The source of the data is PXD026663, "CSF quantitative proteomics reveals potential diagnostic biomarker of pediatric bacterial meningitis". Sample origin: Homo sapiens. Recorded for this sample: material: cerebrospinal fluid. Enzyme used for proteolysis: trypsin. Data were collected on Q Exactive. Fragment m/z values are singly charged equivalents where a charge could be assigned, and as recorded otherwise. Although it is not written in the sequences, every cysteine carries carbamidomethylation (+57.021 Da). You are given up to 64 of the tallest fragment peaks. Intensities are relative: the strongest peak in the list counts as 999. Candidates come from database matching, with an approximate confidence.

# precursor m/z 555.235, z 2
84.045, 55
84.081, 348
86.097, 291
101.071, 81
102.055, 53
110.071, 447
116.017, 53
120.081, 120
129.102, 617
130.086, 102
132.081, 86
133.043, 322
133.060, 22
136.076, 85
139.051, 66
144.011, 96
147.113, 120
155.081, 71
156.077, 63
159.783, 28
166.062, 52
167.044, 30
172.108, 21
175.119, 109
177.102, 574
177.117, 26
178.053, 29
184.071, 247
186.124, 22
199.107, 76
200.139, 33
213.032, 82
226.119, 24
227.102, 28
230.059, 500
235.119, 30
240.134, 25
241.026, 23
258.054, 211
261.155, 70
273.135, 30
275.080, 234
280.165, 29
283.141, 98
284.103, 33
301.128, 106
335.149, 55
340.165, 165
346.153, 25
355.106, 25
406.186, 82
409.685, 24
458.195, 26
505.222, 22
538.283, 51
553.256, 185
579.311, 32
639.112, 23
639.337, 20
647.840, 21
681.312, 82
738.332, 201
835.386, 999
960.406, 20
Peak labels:
175.119 → y1
335.149 → y2
406.186 → y3
553.256 → y4
681.312 → y5
738.332 → y6
835.386 → y7
275.080 → b2
409.685 → y7-NH3 2+
258.054 → b2-NH3
355.106 → b3-NH3
133.043 → a1
283.141 → internal PGQ
84.045 → immonium Q-NH3
101.071 → immonium Q
120.081 → immonium F
Peptide candidates: {"CNPGQFACR": "99%"}
Molecular formula: C44H68N16O14S2
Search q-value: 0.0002
Precursor neutral mass: 1108.455 Da